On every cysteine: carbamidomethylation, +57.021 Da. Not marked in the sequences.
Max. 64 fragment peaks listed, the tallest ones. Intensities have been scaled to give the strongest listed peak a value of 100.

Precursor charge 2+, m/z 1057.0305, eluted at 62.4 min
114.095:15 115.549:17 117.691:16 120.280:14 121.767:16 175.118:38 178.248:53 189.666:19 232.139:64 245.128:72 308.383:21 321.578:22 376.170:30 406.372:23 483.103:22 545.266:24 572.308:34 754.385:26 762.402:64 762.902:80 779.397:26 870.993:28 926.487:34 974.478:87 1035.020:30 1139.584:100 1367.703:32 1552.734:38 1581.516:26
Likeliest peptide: [+26.0157]-AFMVDRIDNVFFATVEGR
Est. probability: 0.85
Calculated mass: 2112.0462 Da
Error: +0.1 ppm
Residues the ladder does not order: A1-F2, V4-D5, I7-D8, N9-V10, F12-A13, T14-E16
What each peak is: 175.12 -> y1; 232.14 -> y2; 245.13 -> b2; 376.17 -> b3; 762.40 -> y13^2; 762.90 -> y13^2 iso1; 779.40 -> y7; 926.49 -> y8; 974.48 -> b8; 1139.58 -> y10; 1367.70 -> y12; 1552.73 -> b13

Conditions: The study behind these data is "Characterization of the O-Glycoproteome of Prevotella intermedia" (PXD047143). Organism of origin: Prevotella intermedia ATCC 25611 = DSM 20706. The sample: strain: ATCC 25611. Peptides were generated by digestion with trypsin. Spectrometer: Orbitrap Fusion Lumos.